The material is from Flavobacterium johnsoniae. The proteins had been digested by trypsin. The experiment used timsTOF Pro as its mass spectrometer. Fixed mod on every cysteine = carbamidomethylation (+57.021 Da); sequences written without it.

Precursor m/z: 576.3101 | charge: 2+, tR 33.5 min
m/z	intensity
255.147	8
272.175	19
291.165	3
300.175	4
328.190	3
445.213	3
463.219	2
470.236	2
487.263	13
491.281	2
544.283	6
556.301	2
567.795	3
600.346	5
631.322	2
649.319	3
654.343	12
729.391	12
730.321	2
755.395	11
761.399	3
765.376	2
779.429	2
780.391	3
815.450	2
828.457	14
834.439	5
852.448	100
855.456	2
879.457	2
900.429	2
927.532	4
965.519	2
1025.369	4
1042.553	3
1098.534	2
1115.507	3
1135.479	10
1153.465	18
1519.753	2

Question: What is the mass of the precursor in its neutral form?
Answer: 1150.606 Da. Working: subtract the proton mass 1.00728 from the m/z, then multiply by 2.

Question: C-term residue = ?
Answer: Lysine, i.e. K.

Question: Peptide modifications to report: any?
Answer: Negative.

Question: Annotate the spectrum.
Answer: 291.165 y3, 491.281 y5, 654.343 y6, 755.395 y7, 852.448 y8, 965.519 y9, 300.175 b2, 834.439 y8-H2O, 272.175 a2, 567.795 precursor-NH3++, 463.219 internal PTYT, 649.319 internal PTYTVS

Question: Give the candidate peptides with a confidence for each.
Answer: WLPTYTVSGK
ID confidence: almost certain

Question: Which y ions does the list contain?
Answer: y3, y5, y6, y7, y8 and y9.

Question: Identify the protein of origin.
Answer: SusC/RagA family TonB-linked outer membrane protein (BKM63_17860, A0A1J7CGR4), residues 822 to 831 (other genes whose proteins hold it: 1).